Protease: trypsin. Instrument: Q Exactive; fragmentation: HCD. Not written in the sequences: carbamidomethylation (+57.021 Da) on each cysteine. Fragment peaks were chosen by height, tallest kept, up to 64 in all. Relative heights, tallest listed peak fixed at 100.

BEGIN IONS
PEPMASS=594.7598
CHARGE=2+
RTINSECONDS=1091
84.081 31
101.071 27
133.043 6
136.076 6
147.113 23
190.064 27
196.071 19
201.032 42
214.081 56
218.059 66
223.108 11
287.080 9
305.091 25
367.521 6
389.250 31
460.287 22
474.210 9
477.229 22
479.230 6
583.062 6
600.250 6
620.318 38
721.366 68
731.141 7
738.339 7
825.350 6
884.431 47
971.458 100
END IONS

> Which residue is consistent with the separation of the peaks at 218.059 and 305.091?
Subtraction gives 87.032, which matches the residue mass of serine (S) (87.032).

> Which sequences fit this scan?
GCSYTCAK(gg)K
Probability: 95%
Alternatives: -

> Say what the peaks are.
147.11 -> y(1); 389.25 -> y(2); 460.29 -> y(3); 620.32 -> y(4); 721.37 -> y(5); 884.43 -> y(6); 971.46 -> y(7); 218.06 -> b(2); 305.09 -> b(3); 477.23 -> y(7)-H2O^2; 287.08 -> b(3)-H2O; 190.06 -> a(2); 474.21 -> int(CAK(gg)); 84.08 -> immonium K-NH3; 133.04 -> immonium C(cam); 136.08 -> immonium Y

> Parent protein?
Stabilin-1 (Stab1, Q8R4Y4), residues 1307 to 1315.

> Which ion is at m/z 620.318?
The peak at m/z 620.318 is the ion y(4), which here means the last 4 residues (CAKK), charge 1+.